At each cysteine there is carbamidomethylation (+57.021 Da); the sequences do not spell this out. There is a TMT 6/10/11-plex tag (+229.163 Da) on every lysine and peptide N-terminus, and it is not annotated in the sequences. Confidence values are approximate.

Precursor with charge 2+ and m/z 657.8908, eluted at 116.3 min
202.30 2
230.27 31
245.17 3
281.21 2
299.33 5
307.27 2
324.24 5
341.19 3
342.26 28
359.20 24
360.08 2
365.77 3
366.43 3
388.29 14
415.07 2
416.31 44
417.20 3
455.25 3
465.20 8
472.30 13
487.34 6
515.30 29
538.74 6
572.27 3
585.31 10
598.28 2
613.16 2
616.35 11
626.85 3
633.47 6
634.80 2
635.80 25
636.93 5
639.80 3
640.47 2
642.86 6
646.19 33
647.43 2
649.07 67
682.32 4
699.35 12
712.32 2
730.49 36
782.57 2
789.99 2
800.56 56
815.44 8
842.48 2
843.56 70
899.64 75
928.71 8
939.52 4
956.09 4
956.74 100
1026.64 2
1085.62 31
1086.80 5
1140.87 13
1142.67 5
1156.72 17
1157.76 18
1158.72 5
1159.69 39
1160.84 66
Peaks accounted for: 245.17: y2-17 | 342.26: y3-17 | 359.20: y3 | 360.08: y3 M+1 | 388.29: a1 | 416.31: b1 | 417.20: b1 M+1 | 455.25: y4-17 | 472.30: y4 | 487.34: a2 | 515.30: b2 | 585.31: y5 | 598.28: b3-18 | 616.35: b3 | 649.07: prec-18^2 | 699.35: y6 | 712.32: b4-18 | 730.49: b4 | 782.57: y7-18 | 800.56: y7 | 843.56: b5 | 899.64: y8 | 928.71: a6 | 939.52: b6-17 | 956.74: b6 | 1140.87: b8
Ranked matches:
* WVTNLLPSR (99%)
PTMs: only the fixed ones
Precursor error: +0.9 ppm
Explained intensity: 63%
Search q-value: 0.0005
Source protein: 40S ribosomal protein S15a (PAPYR_7489, A0ABQ8UJZ8)
Protein positions: 89-97
Protein's organism: Paratrimastix pyriformis
Residues the ladder does not order: P7-S8

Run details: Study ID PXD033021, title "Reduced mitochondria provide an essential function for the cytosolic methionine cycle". The origin of the sample is Paratrimastix pyriformis. The sample: material: cells; tmt channels: differential centrifugation subcellular fractions (LOPIT). Digestion: trypsin. Acquired on Orbitrap Fusion with CID. Fragment tolerance: 0.5 m/z.